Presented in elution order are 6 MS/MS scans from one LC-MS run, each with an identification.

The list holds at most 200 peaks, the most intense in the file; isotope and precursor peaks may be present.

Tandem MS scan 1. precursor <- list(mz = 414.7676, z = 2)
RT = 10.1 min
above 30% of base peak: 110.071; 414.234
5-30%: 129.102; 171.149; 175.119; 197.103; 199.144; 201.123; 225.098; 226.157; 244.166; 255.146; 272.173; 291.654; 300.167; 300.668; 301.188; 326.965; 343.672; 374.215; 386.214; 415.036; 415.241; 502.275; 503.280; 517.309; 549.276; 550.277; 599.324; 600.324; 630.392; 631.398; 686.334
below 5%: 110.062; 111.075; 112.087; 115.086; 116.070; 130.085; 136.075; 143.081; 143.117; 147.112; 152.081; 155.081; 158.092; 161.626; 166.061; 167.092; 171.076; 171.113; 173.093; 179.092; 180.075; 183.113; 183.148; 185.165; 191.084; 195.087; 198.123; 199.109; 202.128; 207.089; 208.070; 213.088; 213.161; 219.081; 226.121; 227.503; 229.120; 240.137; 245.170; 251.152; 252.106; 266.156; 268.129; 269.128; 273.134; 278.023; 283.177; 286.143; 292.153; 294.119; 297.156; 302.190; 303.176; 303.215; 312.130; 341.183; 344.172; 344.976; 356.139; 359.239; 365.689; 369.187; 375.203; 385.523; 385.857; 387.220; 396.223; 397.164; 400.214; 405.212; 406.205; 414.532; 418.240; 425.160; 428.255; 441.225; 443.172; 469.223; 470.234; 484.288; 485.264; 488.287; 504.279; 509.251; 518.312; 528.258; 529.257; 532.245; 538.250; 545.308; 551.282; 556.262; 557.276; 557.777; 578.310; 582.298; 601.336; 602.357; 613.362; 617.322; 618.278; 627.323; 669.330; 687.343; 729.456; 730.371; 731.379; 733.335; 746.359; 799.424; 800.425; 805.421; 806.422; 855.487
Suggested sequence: VVLVDRK (very likely, 90%)
Chemical formula: C37H69N11O10
Source protein: Desmoplakin (DSP, E1BKT9)
Precursor neutral mass: 827.521 Da
Peak labels: immonium R-NH3 112.09, y1-H2O 129.10, y1-NH3 130.09, y1 147.11, a2 171.15, b2 199.14, y2 303.22, y3 418.24, y4 517.31, y4 isotope 518.31, y5-NH3 613.36, y5 630.39, y5 isotope 631.40, y6 729.46
Apparently also in the isolation window: SHSMIHYNPR/3 at m/z 414.53, with y1 175.12, b2 225.10, y2 272.17, b3 312.13, y3 386.21, b4 443.17, y4 549.28, y5 686.33, y6 799.42

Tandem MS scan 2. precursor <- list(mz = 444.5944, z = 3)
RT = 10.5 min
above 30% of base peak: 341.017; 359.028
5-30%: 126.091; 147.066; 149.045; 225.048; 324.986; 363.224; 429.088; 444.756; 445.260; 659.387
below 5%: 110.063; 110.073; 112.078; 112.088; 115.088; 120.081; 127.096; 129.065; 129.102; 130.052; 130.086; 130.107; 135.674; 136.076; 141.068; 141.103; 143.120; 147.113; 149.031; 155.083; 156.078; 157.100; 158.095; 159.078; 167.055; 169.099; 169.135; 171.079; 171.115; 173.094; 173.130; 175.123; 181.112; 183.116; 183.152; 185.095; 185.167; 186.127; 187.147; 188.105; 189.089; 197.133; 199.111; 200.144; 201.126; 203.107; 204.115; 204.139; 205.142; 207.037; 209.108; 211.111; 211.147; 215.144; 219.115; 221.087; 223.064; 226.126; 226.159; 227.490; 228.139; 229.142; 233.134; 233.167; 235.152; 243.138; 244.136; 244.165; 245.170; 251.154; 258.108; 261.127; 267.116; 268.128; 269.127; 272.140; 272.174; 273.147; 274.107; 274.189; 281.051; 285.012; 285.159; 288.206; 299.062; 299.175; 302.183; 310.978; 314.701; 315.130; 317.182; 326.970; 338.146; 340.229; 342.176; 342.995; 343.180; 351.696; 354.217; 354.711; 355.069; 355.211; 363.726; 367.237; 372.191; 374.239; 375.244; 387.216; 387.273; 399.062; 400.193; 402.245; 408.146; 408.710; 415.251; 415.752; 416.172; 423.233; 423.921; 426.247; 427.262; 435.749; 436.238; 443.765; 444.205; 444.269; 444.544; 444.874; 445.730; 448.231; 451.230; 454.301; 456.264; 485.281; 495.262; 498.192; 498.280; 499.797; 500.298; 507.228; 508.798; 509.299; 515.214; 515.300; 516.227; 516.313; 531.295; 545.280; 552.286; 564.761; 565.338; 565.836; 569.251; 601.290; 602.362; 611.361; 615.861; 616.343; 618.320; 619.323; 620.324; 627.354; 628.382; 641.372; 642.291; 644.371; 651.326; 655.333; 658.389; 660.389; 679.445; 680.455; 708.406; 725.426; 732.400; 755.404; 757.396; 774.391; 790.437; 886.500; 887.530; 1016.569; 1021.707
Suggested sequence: TTLEAHPKPLPK (very likely, 90%)
Chemical formula: C61H102N16O17
Source protein: Nuclear pore complex protein Nup214 (NUP214, F1MH31)
Precursor neutral mass: 1330.761 Da
Peak labels: immonium H 110.07, y1-H2O 129.10, y1-NH3 130.09, y1-H2O isotope 130.11, y1 147.11, b2-H2O 185.10, y2 244.17, y2 isotope 245.17, y6++ 340.23, y4 454.30, y9-H2O++ 499.80, y9-H2O++ isotope 500.30, y9++ 508.80, y9++ isotope 509.30, y10++ 565.34, y10++ isotope 565.84, y11++ 615.86, y6 679.45

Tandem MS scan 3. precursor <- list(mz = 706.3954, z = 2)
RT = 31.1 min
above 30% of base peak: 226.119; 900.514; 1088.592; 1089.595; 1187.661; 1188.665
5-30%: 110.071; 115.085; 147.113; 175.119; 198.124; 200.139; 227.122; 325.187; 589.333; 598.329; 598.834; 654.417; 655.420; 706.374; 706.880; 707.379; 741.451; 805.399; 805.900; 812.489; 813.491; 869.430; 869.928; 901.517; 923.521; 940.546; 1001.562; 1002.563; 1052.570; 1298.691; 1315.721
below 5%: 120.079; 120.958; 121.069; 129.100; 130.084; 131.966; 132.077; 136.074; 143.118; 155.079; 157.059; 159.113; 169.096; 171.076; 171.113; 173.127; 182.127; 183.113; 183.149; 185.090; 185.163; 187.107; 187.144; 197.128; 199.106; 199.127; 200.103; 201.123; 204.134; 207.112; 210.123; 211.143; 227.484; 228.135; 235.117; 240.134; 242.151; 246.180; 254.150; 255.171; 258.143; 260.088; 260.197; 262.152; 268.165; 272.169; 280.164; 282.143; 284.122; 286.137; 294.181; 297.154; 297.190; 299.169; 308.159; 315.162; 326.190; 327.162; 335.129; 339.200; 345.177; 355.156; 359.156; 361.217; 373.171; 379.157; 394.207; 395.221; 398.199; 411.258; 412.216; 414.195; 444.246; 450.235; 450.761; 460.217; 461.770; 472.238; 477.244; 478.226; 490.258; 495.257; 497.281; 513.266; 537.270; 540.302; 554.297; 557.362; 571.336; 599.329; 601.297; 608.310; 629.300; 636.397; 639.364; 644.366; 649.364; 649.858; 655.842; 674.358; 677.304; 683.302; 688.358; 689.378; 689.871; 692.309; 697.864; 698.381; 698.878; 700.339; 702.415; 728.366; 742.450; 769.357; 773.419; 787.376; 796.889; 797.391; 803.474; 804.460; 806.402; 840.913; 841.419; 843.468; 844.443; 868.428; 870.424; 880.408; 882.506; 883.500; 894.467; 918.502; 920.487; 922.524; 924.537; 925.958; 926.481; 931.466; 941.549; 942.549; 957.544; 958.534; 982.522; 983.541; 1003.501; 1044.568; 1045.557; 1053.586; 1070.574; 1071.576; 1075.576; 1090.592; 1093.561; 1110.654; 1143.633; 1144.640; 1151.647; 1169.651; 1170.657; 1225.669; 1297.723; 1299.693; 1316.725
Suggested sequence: VSDGLQASPPVTLK (very likely, 90%)
Chemical formula: C62H106N16O21
Source protein: Chondroitin sulfate proteoglycan 4 (CSPG4, F1MY84)
Precursor neutral mass: 1410.776 Da
Peak labels: y1-NH3 130.08, y1 147.11, a2 159.11, b2-H2O 169.10, b2 187.11, y2 260.20, b3-H2O 284.12, b4 359.16, a5 444.25, y9-H2O++ 461.77, b5 472.24, y5 557.36, y6 654.42, y6 isotope 655.42, y7 741.45, y7 isotope 742.45, y8 812.49, y8 isotope 813.49, y9-H2O 922.52, y9-NH3 923.52, y9 940.55, y9 isotope 941.55, y9 2nd isotope 942.55, y11 1110.65, y12 1225.67
Apparently also in the isolation window: HTFSGVASVESSSGEAFHVGK/3 at m/z 707.34, with y2 204.13, b6 629.30, b7 700.34, b8 787.38, y9 931.47

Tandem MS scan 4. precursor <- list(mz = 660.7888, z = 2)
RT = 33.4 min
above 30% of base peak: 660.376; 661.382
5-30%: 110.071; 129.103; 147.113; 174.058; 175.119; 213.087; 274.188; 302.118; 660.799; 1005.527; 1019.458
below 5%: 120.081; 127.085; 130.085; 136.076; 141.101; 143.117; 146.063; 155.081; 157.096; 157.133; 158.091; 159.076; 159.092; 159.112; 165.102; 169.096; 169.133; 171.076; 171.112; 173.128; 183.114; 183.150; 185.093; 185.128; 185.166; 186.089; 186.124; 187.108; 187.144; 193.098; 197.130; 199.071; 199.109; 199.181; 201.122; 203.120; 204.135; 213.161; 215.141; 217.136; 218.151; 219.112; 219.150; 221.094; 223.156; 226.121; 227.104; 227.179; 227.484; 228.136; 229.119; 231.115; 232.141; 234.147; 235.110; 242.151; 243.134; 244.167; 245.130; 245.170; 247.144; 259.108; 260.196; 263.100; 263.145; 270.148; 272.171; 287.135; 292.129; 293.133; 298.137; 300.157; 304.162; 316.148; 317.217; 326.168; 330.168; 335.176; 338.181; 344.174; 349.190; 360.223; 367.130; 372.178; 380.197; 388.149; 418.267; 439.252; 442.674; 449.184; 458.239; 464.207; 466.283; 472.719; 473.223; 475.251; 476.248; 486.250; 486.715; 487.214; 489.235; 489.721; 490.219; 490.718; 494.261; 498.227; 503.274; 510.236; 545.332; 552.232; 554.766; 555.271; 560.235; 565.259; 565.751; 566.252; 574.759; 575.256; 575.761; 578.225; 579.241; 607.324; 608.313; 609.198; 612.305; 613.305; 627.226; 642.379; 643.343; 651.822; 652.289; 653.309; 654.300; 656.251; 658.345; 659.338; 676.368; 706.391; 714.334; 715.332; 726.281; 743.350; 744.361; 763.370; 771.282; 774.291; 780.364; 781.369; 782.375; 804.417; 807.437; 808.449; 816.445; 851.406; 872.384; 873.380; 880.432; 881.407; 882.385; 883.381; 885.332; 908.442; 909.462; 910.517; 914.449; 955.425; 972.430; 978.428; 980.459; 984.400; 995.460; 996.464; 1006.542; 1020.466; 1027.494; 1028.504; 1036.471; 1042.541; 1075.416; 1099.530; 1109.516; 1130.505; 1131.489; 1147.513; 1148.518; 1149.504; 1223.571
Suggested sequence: (ac)-MQFEMHDNVK (near certain, 99%)
Chemical formula: C56H85N15O18S2
Source protein: Cornifelin (CNFN, A0A452DJA0)
Precursor neutral mass: 1319.563 Da
Peak labels: immonium H 110.07, immonium F 120.08, y1-H2O 129.10, y1-NH3 130.09, a1 146.06, y1 147.11, b1 174.06, b2 302.12, y3 360.22, y6++ 372.18, b3 449.18, y4 475.25, y8++ 510.24, y9-H2O++ 565.26, y9-NH3++ 565.75, y9-NH3++ isotope 566.25, b4 578.23, y5 612.31, y5 isotope 613.31, y6 743.35, y7 872.38, y7 isotope 873.38, y8 1019.46, y8 isotope 1020.47, y9-NH3 1130.51, y9 1147.51, y9 isotope 1148.52

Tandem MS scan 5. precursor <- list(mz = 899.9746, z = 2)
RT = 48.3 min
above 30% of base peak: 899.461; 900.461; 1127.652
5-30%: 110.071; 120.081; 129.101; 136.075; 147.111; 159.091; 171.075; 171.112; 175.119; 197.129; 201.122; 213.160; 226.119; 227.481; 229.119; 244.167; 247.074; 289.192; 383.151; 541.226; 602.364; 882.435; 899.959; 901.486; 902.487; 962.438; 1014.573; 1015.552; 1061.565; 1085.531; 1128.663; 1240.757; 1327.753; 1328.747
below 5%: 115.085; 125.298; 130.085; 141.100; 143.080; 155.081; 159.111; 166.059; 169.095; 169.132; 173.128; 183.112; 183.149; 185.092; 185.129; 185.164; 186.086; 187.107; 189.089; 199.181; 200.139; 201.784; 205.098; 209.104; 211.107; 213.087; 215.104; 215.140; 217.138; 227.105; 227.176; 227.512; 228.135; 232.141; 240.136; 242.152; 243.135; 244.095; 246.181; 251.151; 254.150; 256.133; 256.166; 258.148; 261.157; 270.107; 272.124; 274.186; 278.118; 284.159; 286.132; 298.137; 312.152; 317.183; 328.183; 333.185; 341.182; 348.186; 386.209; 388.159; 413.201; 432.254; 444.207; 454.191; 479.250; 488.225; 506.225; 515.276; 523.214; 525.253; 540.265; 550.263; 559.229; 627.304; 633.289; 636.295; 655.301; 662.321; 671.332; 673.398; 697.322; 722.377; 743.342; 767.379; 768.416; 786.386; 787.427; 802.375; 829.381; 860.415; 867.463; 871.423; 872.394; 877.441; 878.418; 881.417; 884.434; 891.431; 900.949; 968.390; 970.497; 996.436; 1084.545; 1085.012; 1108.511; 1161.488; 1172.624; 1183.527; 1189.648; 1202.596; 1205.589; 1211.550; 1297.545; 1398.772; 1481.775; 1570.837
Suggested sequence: EVGDASILINNAGIVTGR (very likely, 90%)
Chemical formula: C76H131N23O27
Source protein: Short chain dehydrogenase/reductase family 16C member 5 (SDR16C5, A0A3Q1MMM9)
Precursor neutral mass: 1797.935 Da
Peak labels: y1 175.12, a2 201.12, b2-H2O 211.11, b2 229.12, y2 232.14, a3 258.15, int VGD 272.12, y3 333.19, b4-H2O 383.15, y4 432.25, b5-H2O 454.19, b6-H2O 541.23, b6 559.23, y6 602.36, y7 673.40, b8-H2O 767.38, y8 787.43, y10 1014.57, y11 1127.65, y11 isotope 1128.66, y12 1240.76, y13 1327.75, y13 isotope 1328.75, y16 1570.84

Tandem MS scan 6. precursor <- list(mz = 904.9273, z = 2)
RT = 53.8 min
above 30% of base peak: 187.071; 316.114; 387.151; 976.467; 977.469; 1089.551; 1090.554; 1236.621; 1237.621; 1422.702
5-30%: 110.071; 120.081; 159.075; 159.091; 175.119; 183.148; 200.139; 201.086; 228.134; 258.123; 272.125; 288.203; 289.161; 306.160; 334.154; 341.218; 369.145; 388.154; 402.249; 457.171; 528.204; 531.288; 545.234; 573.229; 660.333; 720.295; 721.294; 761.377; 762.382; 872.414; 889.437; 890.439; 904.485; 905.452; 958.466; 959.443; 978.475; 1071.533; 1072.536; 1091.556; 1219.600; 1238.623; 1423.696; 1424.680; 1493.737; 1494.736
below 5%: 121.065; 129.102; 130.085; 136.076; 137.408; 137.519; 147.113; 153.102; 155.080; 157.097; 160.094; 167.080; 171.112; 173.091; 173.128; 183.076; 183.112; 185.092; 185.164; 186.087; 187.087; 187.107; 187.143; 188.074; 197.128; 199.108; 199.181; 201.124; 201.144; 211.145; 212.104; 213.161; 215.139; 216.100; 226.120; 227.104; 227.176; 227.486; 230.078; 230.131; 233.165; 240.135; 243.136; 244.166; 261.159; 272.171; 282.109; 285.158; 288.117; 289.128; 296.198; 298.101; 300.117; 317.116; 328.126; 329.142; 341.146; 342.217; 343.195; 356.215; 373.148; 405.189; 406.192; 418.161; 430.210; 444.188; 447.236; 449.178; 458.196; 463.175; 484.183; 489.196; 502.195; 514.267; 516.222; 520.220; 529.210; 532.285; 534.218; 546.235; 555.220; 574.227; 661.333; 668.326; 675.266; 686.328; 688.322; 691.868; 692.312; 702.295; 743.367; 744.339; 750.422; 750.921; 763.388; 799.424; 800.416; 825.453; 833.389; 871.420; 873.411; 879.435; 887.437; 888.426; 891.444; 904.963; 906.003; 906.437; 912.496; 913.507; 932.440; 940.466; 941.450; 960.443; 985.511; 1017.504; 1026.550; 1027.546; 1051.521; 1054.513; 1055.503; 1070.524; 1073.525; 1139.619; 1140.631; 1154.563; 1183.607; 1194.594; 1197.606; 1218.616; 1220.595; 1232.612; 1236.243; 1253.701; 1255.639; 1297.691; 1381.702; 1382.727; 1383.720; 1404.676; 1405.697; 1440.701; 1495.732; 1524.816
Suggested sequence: DAEAWFISQTEELNR (near certain, 99%)
Chemical formula: C79H117N21O28
Source protein: Keratin, type I cytoskeletal 19 (KRT19, P08728)
Precursor neutral mass: 1807.840 Da
Peak labels: immonium F 120.08, a2 159.08, immonium W 159.09, immonium W isotope 160.09, int AE-CO 173.09, int IS-CO 173.13, y1 175.12, int AE-H2O 183.08, int IS-H2O 183.11, b2 187.07, int LN-CO 200.14, int AE 201.09, int IS 201.12, int LN-CO isotope 201.14, int EL-CO 215.14, int LN 228.13, int FI-CO 233.17, int EL 243.14, int AW 258.12, int FI 261.16, int AEA 272.13, a3 288.12, y2 289.16, b3-H2O 298.10, int WF-CO 306.16, b3 316.11, b3 isotope 317.12, int WF 334.15, b4 387.15, b4 isotope 388.15, y3 402.25, int AWF 405.19, int AWF isotope 406.19, int WFI 447.24, y4 531.29, a5 545.23, a5 isotope 546.24, b5-H2O 555.22, b5 573.23, b5 isotope 574.23, y5 660.33, y5 isotope 661.33, b6 720.30, b6 isotope 721.29, y6-H2O 743.37, y6 761.38, y6 isotope 762.38, y6 2nd isotope 763.39, b7 833.39, y7-H2O 871.42, y7-NH3 872.41, y7-NH3 isotope 873.41, y7 889.44, y7 isotope 890.44, y7 2nd isotope 891.44, y8-H2O 958.47, y8-NH3 959.44, y8-NH3 isotope 960.44, y8 976.47, y8 isotope 977.47, y8 2nd isotope 978.48, y9-H2O 1071.53, y9-H2O isotope 1072.54, y9 1089.55, y9 isotope 1090.55, y9 2nd isotope 1091.56, y10-H2O 1218.62, y10-NH3 1219.60, y10-NH3 isotope 1220.60, y10 1236.62, y10 isotope 1237.62, y10 2nd isotope 1238.62, y11 1422.70, y11 isotope 1423.70, y12 1493.74, y12 isotope 1494.74, y12 2nd isotope 1495.73

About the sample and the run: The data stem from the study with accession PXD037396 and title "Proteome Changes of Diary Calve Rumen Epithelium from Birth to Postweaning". Sample: Bos taurus. Sample details: strain: Holstein; material: rumen epithelium. The protein sample was treated with trypsin for digestion. Instrument: Q Exactive HF, HCD.